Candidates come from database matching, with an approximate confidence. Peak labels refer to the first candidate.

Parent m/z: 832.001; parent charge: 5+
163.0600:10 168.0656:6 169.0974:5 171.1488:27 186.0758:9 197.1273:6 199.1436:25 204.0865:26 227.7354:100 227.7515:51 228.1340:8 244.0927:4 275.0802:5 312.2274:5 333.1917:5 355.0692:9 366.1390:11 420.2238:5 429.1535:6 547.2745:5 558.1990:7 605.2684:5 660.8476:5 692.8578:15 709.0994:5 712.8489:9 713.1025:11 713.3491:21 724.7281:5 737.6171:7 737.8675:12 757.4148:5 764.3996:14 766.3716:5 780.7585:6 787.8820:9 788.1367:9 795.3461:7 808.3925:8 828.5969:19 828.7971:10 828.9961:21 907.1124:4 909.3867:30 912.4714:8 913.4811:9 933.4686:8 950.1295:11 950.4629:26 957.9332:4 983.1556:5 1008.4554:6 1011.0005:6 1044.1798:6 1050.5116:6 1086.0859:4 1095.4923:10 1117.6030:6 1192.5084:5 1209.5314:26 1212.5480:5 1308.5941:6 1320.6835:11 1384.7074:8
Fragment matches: 171.1488 [a2]; 199.1436 [b2]; 312.2274 [b3]; 333.1917 [y2]; 420.2238 [y3]; 429.1535 [int(NPGC(+57.02))]; 558.1990 [int(PGC(+57.02)NE)]; 605.2684 [y10²⁺]; 764.3996 [b22³⁺]; 795.3461 [y6]; 828.5969 [precursor-NH3⁵⁺]; 828.7971 [precursor-NH3⁵⁺ isotope]; 828.9961 [precursor-NH3⁵⁺ 2nd isotope]; 907.1124 [b26³⁺]; 909.3867 [y7]; 950.1295 [b27³⁺]; 950.4629 [b27³⁺ isotope]; 983.1556 [b28³⁺]; 1008.4554 [y8]; 1095.4923 [y9]; 1192.5084 [y10-NH3]; 1209.5314 [y10]; 1308.5941 [y11]
Candidates, best first: {"VVLNPVNAGQPLHASSHQLVDNPGC(+57.02)NEVNSVNC(+57.02)NTSWK": 0.90}
Chemical formula: C175H275N55O59S2; Calculated mass: 4154.9651 Da; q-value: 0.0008; Neutral mass: 4154.969 Da; Residues the ladder does not order: N4-N22, P23-N26, C33-T35, W37-K38

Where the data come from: Digest: trypsin. The peptide ions were fragmented by HCD.